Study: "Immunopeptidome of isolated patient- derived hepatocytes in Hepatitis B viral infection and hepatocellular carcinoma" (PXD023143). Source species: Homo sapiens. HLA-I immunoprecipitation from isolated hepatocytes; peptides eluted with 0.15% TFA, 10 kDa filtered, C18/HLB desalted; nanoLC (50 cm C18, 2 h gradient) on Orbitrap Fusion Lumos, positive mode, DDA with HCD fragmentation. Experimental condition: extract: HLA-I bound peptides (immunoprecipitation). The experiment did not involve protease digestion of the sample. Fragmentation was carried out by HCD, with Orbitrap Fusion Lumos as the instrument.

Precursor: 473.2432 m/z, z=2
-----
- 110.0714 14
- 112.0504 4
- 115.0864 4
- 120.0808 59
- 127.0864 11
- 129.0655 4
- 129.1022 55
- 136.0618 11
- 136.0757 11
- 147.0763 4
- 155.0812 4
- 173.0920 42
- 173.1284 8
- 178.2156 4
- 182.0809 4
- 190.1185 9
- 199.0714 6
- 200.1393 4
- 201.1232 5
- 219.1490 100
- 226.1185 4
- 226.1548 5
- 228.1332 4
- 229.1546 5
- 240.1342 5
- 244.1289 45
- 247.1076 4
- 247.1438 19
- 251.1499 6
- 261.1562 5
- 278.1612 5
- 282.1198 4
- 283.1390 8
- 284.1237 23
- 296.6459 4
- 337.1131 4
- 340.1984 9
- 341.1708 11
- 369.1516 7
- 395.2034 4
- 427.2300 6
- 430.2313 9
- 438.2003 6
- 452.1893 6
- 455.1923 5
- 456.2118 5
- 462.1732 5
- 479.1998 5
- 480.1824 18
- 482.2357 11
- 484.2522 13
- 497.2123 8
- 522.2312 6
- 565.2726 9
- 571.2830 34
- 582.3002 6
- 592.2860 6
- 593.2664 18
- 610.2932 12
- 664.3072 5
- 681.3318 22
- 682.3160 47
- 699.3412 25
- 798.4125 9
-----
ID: FVQSGSHLA [0.99]
PTMs: none
Elemental formula: C42H64N12O13
Calculated monoisotopic mass: 944.4716 Da
Precursor error: +0.3 ppm
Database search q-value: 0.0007
Protein's organism: Homo sapiens
Order not fixed by the main ion series: H7-A9
Ions assigned: [(110.0714, "imm. H"), (120.0808, "imm. F"), (200.1393, "internal-VQ-CO"), (219.1490, "a2"), (228.1332, "internal-VQ"), (247.1438, "b2"), (251.1499, "internal-HL"), (282.1198, "internal-GSH"), (340.1984, "y3"), (341.1708, "y7-H2O(2+)"), (369.1516, "internal-SGSH"), (395.2034, "internal-GSHL"), (427.2300, "y4"), (484.2522, "y5"), (571.2830, "y6"), (681.3318, "y7-H2O"), (682.3160, "y7-NH3"), (699.3412, "y7"), (798.4125, "y8")]